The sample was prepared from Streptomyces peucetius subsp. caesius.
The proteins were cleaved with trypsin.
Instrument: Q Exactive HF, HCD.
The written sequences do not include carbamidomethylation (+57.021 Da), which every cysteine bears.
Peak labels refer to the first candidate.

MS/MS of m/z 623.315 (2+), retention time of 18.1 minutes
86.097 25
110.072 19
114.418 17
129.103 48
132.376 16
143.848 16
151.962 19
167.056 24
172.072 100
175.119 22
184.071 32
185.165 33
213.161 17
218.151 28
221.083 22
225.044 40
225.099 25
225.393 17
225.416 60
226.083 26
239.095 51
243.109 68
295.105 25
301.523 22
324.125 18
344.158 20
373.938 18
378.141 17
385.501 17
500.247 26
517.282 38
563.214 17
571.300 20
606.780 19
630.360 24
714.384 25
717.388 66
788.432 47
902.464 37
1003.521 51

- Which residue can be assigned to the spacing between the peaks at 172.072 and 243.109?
  A gap of 71.037 fits alanine (A), residue mass 71.037.

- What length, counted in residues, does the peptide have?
  13 residues.

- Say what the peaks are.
  86.097: L/I immonium | 129.103: y1-H2O | 172.072: b2 | 218.151: y2 | 225.099: b3-H2O | 226.083: b3-NH3 | 243.109: b3 | 344.158: b4 | 500.247: y5-NH3 | 630.360: y6 | 717.388: y7 | 788.432: y8 | 1003.521: y10

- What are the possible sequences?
  NGATNASINNAAK (prob. 0.99)

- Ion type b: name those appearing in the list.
  b2, b3 and b4.